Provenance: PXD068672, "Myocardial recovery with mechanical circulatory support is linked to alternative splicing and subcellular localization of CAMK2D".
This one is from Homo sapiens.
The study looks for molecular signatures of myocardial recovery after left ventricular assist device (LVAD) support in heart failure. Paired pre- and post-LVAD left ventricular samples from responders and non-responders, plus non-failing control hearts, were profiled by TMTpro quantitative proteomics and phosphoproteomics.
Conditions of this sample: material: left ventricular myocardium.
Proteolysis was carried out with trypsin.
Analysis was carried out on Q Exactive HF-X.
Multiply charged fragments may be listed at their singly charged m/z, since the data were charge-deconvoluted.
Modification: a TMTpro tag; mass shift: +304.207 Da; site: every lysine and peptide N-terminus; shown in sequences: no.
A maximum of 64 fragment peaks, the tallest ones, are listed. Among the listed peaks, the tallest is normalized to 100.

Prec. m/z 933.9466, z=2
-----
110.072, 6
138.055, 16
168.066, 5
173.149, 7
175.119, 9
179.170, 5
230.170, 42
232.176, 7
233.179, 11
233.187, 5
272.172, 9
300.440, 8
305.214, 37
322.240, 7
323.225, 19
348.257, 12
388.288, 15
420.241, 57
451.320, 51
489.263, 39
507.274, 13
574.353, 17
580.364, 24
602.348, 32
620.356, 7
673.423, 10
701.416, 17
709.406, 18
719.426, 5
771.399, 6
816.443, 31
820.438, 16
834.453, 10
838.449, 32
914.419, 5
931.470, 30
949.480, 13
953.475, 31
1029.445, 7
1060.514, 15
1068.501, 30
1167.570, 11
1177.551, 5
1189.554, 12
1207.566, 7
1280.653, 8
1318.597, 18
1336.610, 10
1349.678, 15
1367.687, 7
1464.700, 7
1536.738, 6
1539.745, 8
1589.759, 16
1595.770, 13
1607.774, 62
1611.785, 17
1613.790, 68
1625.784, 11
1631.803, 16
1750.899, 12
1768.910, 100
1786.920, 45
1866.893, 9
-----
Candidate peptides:
#1 DS(+79.97)LVDDEEEK (prob. 0.99)
Modifications: phosphorylation on S2; Chemical formula: C63[13C]14H126N13[15N]4O33P; Theoretical neutral mass: 1865.8793 Da; Mass error: -0.3 ppm; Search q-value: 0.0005; From protein: Thioredoxin-related transmembrane protein 4 (TMX4, Q9H1E5); Location: 258-267; Precursor neutral mass: 1865.879 Da
Marked peaks:
-----
110.072, 6 <unknown>
138.055, 16 <unknown>
168.066, 5 <unknown>
173.149, 7 <unknown>
175.119, 9 <unknown>
179.170, 5 <unknown>
230.170, 42 <unknown>
232.176, 7 <unknown>
233.179, 11 <unknown>
233.187, 5 <unknown>
272.172, 9 <unknown>
300.440, 8 <unknown>
305.214, 37 <cleaved tag>
322.240, 7 <unknown>
323.225, 19 <unknown>
348.257, 12 <unknown>
388.288, 15 <unknown>
420.241, 57 <b1>
451.320, 51 <y1>
489.263, 39 <b2-H3PO4>
507.274, 13 <unknown>
574.353, 17 <unknown>
580.364, 24 <y2>
602.348, 32 <b3-H3PO4>
620.356, 7 <unknown>
673.423, 10 <unknown>
701.416, 17 <b4-H3PO4>
709.406, 18 <y3>
719.426, 5 <unknown>
771.399, 6 <unknown>
816.443, 31 <b5-H3PO4>
820.438, 16 <y4-H2O>
834.453, 10 <unknown>
838.449, 32 <y4>
914.419, 5 <b5>
931.470, 30 <b6-H3PO4>
949.480, 13 <unknown>
953.475, 31 <y5>
1029.445, 7 <b6>
1060.514, 15 <b7-H3PO4>
1068.501, 30 <y6>
1167.570, 11 <y7>
1177.551, 5 <unknown>
1189.554, 12 <b8-H3PO4>
1207.566, 7 <unknown>
1280.653, 8 <y8>
1318.597, 18 <b9-H3PO4>
1336.610, 10 <unknown>
1349.678, 15 <y9-H3PO4>
1367.687, 7 <unknown>
1464.700, 7 <unknown>
1536.738, 6 <unknown>
1539.745, 8 <unknown>
1589.759, 16 <unknown>
1595.770, 13 <unknown>
1607.774, 62 <unknown>
1611.785, 17 <unknown>
1613.790, 68 <unknown>
1625.784, 11 <unknown>
1631.803, 16 <unknown>
1750.899, 12 <unknown>
1768.910, 100 <unknown>
1786.920, 45 <unknown>
1866.893, 9 <precursor>
-----